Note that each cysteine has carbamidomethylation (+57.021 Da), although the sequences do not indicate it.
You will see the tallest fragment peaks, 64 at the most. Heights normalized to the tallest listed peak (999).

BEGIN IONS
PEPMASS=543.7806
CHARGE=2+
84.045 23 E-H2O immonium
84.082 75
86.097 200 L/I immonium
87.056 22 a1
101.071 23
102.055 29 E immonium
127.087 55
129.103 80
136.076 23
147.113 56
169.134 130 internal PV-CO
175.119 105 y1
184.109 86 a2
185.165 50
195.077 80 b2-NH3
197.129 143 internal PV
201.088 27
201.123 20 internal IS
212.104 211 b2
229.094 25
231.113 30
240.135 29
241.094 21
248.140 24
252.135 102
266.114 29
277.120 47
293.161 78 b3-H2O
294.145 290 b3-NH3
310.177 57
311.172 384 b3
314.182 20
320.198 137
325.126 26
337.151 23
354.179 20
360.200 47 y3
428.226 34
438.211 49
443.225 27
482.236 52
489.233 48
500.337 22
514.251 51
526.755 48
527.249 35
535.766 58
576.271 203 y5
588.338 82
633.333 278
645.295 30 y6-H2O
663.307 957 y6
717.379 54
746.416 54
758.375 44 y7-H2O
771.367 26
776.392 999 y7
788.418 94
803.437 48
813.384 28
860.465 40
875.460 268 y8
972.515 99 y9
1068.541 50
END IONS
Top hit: NPVISSENAR, probability 0.99
Elemental formula: C44H75N15O17
Precursor mass error: +0.1 ppm
Share of listed intensity explained: 67%
Cleavages seen: 7 of 9
Source protein: UDP-N-acetylenolpyruvoylglucosamine reductase (murB, A0A7H8UCD7)
Species: Enterobacter cloacae
Neutral mass: 1085.547 Da
Order not shown by the fragments: S6-E7, N8-A9

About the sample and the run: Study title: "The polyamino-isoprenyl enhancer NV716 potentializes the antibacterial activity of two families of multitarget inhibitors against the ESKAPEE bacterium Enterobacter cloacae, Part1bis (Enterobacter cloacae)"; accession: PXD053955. The specimen is from Enterobacter cloacae. Sample details: strain: ATCC 23355; material: cell lysate; extract: streptavidin enrichment of click-labelled proteins. The sample was digested using trypsin. The peptides were measured on Q Exactive Plus. The peak lists were processed by MaxQuant, which moves fragments of known charge to their 1+ m/z.